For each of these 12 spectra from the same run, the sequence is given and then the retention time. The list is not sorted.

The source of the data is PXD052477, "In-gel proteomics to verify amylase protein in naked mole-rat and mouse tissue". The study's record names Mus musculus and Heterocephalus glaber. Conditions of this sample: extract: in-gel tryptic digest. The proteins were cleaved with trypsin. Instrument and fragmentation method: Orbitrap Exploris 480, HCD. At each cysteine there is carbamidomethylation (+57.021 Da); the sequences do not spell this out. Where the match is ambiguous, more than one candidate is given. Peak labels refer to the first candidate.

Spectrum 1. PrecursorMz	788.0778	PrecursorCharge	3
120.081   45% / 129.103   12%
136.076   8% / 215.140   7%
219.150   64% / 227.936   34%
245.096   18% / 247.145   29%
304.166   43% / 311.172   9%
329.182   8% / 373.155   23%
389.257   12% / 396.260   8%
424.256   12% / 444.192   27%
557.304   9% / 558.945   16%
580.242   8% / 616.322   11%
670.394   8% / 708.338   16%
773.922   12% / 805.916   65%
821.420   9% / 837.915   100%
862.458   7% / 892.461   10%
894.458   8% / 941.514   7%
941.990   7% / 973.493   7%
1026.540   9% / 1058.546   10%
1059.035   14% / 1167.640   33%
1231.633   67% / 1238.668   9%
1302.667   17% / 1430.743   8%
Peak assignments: y4 580.242, y5 +K 708.338, y6 +I 821.420, y7 +A 892.461, y10 +PEL 1231.633, y10²⁺ 616.322, y11 +A 1302.667, y12 +Q 1430.743, y14²⁺ +PM(+15.99) 837.915, y15²⁺ +L 894.458, y17²⁺ +GT 973.493, y19²⁺ +GL 1058.546, b2 +FV 247.145, b3 +G 304.166, y10-CH4SO 1167.640, y14-CH4SO²⁺ 805.916, y15-CH4SO²⁺ 862.458, y19-CH4SO²⁺ 1026.540, b6-H2O 557.304, b7-H2O 670.394, a2 219.150, internal TL 215.140, internal PM(+15.99) 245.096, internal GLGT 329.182, internal PM(+15.99)Q 373.155, internal PM(+15.99)QA 444.192, Imm-F 120.081
Best candidate: FVGLGTLPM(+15.99)QAPELAIKEM(+15.99)ER (very high, 99%)
Recorded at 44.9 min

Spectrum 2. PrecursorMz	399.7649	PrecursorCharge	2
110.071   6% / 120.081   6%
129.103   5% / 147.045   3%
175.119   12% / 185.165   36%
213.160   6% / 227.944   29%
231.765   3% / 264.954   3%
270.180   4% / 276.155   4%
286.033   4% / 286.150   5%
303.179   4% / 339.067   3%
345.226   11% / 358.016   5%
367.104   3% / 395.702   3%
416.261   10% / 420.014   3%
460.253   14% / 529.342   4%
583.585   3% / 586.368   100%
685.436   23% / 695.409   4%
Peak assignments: y1 +R 175.119, y2 +Q 303.179, y3 +L 416.261, y4 +L 529.342, y5 +G 586.368, y6 +V 685.436, b2 +LV 213.160, b3 +G 270.180, y2-NH3 286.150, a2 185.165
Best candidate: LVGLLQR (very high, 99%)
Recorded at 36.7 min

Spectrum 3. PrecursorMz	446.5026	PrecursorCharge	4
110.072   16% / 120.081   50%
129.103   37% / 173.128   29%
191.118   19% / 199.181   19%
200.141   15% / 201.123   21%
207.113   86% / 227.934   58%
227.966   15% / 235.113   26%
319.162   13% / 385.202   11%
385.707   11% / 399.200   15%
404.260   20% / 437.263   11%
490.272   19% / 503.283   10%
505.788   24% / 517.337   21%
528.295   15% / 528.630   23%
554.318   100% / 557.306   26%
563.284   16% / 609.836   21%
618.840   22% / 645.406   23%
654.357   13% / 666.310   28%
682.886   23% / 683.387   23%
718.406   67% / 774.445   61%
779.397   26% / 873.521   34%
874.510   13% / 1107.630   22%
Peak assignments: y3 +TRK 404.260, y5 +QI 645.406, y6 +E 774.445, y7 +V 873.521, y7²⁺ 437.263, y8²⁺ +H 505.788, y9 +P 1107.630, y9²⁺ 554.318, y10²⁺ +E 618.840, y11²⁺ +K 682.886, y12²⁺ +A 718.406, y13³⁺ +F 528.295, y14³⁺ +S 557.306, b2 +IS 201.123, y1-H2O 129.103, y10-H2O²⁺ 609.836, a2 173.128, internal AK 200.141, Imm-H 110.072, Imm-F 120.081, y13³⁺ iso1 528.630, y11²⁺ iso1 683.387
Best candidate: ISFAKEPHVEQITRK (very high, 99%)
Recorded at 28.0 min

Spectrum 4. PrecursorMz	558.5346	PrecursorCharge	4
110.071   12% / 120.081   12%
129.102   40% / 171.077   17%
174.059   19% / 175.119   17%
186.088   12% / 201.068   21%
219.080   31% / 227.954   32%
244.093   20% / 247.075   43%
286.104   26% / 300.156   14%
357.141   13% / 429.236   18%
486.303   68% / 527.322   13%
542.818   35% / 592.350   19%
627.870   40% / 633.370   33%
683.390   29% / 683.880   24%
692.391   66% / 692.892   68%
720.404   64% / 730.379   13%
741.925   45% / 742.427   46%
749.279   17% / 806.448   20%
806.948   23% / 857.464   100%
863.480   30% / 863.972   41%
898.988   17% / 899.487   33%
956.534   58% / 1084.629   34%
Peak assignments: y1 +R 175.119, y4 +PTL 486.303, y5 +F 633.370, y6 +S 720.404, y7 +H 857.464, y7²⁺ 429.236, y8 +V 956.534, y9 +K 1084.629, y9²⁺ 542.818, y10²⁺ +V 592.350, y11²⁺ +A 627.870, y12²⁺ +E 692.391, y13²⁺ +V 741.925, y14²⁺ +E 806.448, y16²⁺ +AN 898.988, b2 +MD 247.075, b7 749.279, y12-H2O²⁺ 683.390, y12-NH3²⁺ 683.880, a2 219.080, internal AN 186.088, internal NE 244.093, internal VEA 300.156, Imm-H 110.071, Imm-F 120.081, y12²⁺ iso1 692.892, y13²⁺ iso1 742.427, y14²⁺ iso1 806.948, y16²⁺ iso1 899.487
Best candidate: MDSTANEVEAVKVHSFPTLR (very high, 99%)
Recorded at 39.9 min

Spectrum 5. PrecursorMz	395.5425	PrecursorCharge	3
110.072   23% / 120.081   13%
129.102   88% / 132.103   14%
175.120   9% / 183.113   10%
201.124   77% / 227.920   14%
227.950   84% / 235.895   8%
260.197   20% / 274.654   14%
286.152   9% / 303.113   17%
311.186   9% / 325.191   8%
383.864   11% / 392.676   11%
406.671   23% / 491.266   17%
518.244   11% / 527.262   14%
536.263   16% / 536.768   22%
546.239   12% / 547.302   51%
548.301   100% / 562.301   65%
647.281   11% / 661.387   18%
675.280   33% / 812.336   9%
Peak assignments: y1 +L 132.103, y2 +K 260.197, b2 +ER 286.152, b4 +ME 546.239, b5 +E 675.280, b6 +H 812.336, b6²⁺ 406.671, b8²⁺ +LK 527.262, y5-H2O²⁺ 311.186, a4 518.244, a5 647.281, Imm-H 110.072
Best candidate: ERMEEHLKL (very high, 99%)
Recorded at 27.1 min

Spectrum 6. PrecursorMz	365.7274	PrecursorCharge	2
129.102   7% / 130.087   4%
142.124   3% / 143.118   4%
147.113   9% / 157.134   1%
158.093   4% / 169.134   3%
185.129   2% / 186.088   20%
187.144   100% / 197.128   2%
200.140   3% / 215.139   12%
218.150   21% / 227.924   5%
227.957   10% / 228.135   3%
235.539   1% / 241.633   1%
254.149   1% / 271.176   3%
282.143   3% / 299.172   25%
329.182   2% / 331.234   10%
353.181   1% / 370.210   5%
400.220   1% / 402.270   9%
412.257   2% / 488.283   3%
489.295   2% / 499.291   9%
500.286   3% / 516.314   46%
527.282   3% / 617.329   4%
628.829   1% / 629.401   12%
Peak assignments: y1 +K 147.113, y2 +A 218.150, y3 +I 331.234, y4 +A 402.270, y5 +N 516.314, y6 +L 629.401, b2 +TL 215.139, b3 +N 329.182, b4 +A 400.220, y1-H2O 129.102, y1-NH3 130.087, y2-H2O 200.140, y5-NH3 499.291, b2-H2O 197.128, a2 187.144, internal AI-CO 157.134, internal NA-CO 158.093, internal AI 185.129, internal NA 186.088, internal LN 228.135, internal LNA 299.172, internal NAIA 370.210, internal LNAI 412.257
Best candidate: TLNAIAK (very high, 99%)
Recorded at 19.7 min

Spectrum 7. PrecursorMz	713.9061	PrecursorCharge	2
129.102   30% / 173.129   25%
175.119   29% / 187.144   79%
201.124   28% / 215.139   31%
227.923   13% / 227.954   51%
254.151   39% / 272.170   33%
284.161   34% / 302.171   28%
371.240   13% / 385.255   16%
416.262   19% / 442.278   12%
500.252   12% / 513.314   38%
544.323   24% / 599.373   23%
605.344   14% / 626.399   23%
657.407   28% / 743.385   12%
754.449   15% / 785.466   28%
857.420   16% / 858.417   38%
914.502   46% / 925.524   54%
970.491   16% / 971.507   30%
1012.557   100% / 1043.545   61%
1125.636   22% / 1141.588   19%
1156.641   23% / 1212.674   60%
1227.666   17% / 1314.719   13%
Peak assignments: y1 +R 175.119, y2 +P 272.170, y3 +L 385.255, y5 +GA 513.314, y6 +L 626.399, y7 +Q 754.449, y9 +GN 925.524, y10 +S 1012.557, y11 +L 1125.636, y12 +S 1212.674, b2 +TL 215.139, b3 +S 302.171, b9 914.502, b10 +G 971.507, b3-H2O 284.161, a2 187.144, internal LS-CO 173.129, internal LS 201.124
Best candidate: TLSLSGNQLGALPR (very high, 99%)
Recorded at 42.0 min

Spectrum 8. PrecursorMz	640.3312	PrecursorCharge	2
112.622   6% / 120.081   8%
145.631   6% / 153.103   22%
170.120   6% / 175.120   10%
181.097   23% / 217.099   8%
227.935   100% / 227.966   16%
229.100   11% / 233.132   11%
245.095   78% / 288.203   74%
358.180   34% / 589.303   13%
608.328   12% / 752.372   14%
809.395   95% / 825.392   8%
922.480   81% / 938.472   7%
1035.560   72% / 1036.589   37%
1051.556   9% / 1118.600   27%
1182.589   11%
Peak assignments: y1 +R 175.120, y2 +L 288.203, y4 +WD 589.303, y5 +Y 752.372, y6 +G 809.395, y7 +L 922.480, y8 +I 1035.560, y9 +M(+15.99) 1182.589, b2 +PM(+15.99) 245.095, b3 +I 358.180, y9-CH4SO 1118.600, b2-CH4SO 181.097, a2 217.099, p-CH4SO²⁺ 608.328
Best candidate: PM(+15.99)ILGYWDLR (very high, 99%)
Recorded at 47.8 min

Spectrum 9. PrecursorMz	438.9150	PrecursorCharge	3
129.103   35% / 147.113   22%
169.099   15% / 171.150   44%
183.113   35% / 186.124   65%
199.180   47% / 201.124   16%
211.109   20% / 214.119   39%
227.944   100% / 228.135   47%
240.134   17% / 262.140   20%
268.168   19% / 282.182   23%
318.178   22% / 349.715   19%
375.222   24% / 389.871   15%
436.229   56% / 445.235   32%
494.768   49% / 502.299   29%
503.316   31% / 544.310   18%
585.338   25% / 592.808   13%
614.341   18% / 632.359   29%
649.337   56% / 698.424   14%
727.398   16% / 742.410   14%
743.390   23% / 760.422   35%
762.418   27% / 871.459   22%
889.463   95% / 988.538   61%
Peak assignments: y1 +K 147.113, y2 +D 262.140, y3 +I 375.222, y4 +K 503.316, y5 +E 632.359, y6 +Q 760.422, y7 +E 889.463, y7²⁺ 445.235, y8 +V 988.538, y8²⁺ 494.768, y9²⁺ +V 544.310, b2 +LN 228.135, y1-H2O 129.103, y5-H2O 614.341, y6-H2O 742.410, y6-NH3 743.390, y7-H2O 871.459, y7-H2O²⁺ 436.229, y10-NH3²⁺ 592.808, b2-NH3 211.109, internal NV-CO 186.124, internal NV 214.119
Best candidate: LNVVEQEKIDK (very high, 99%)
Apparently also in the isolation window: ILM(+15.99)AINGK, charge 2, m/z 438.25; its peaks: y3 318.178, y5 502.299, y6 649.337, y7 762.418
Recorded at 25.0 min

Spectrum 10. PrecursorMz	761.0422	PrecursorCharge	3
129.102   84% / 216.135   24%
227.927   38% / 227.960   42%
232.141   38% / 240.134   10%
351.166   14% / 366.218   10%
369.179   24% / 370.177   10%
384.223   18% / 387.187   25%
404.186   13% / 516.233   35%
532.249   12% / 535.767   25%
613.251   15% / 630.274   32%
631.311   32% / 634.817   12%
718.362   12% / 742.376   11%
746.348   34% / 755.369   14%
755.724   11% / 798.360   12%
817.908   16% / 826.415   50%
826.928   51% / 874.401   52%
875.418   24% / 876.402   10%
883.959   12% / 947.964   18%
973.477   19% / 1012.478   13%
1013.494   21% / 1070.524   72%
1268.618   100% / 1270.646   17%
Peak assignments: y2 +GR 232.141, y4 +GD 404.186, y5 +Q 532.249, y6 +V 631.311, y7 +D 746.348, y8 +Q 874.401, y9 +V 973.477, y10 +P 1070.524, y10²⁺ 535.767, y12 +PT 1268.618, y12²⁺ 634.817, y14²⁺ +SK 742.376, y16²⁺ +PA 826.415, y18²⁺ +EN 947.964, y19²⁺ +E 1012.478, b3 +(+42.01)-SKE 387.187, b4 +E 516.233, b5 +N 630.274, b7 +PA 798.360, b9 +SK 1013.494, y16-NH3²⁺ 817.908, b2-H2O 240.134, b3-H2O 369.179, b5-NH3 613.251, p-NH3³⁺ 755.369, internal SK 216.135, internal PASK 384.223
Best candidate: (+42.01)-SKEENPASKPTPVQDVQGDGR (very high, 99%)
Recorded at 22.7 min

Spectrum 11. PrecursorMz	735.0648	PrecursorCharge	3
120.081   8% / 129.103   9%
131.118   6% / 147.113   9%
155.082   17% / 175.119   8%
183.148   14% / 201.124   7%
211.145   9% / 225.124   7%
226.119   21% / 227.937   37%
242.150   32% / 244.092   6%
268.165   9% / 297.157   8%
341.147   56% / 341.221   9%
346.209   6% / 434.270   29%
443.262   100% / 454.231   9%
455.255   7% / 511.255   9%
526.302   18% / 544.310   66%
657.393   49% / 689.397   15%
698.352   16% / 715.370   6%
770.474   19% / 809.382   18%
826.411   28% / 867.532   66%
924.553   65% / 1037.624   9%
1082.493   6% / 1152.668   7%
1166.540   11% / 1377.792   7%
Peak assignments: y1 +K 147.113, y3 +QA 346.209, y4 +P 443.262, y5 +T 544.310, y6 +I 657.393, y7 +L 770.474, y8 +P 867.532, y8²⁺ 434.270, y9 +G 924.553, y10 +L 1037.624, y11 +D 1152.668, y14 +PGA 1377.792, y14²⁺ 689.397, b2 +LQ 242.150, b3 +V 341.221, b4 +N 455.255, b5 +A 526.302, b7 +GD 698.352, b8 +Q 826.411, b12 1166.540, y1-H2O 129.103, y2-NH3 201.124, b2-NH3 225.124, b8-NH3 809.382, internal PG 155.082, internal PL-CO 183.148, internal PL 211.145, internal QP 226.119, internal DQ 244.092, internal LGP 268.165, internal PQA 297.157, internal DQP 341.147, internal PGADL 454.231, internal PGADLG 511.255
Best candidate: LQVNAGDQPGADLGPLITPQAK (very high, 99%)
Recorded at 43.9 min

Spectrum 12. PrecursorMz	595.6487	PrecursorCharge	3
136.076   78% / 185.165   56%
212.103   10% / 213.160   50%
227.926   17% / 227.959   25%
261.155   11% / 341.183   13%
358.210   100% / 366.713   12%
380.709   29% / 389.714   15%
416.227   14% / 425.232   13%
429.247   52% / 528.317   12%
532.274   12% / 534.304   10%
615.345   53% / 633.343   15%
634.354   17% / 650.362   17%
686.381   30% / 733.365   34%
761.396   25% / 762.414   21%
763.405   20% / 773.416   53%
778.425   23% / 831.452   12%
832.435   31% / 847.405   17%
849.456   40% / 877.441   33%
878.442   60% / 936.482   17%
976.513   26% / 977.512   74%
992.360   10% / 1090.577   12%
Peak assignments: y2 +NK 261.155, y3 +P 358.210, y4 +A 429.247, y5 +V 528.317, y6 +S 615.345, y7 +A 686.381, y8 +S 773.416, y9 +Y 936.482, b6 650.362, b7 +Q 778.425, b7²⁺ 389.714, b8 +A 849.456, b8²⁺ 425.232, y3-NH3 341.183, y15-H2O²⁺ 763.405, b6-NH3 633.343, b7-NH3 761.396, b7-H2O²⁺ 380.709, b8-H2O 831.452, b8-NH3 832.435, b8-H2O²⁺ 416.227, internal PN 212.103, Imm-Y 136.076
Best candidate: QLLHSAQAYSASVAPNK (very high, 99%)
Recorded at 29.7 min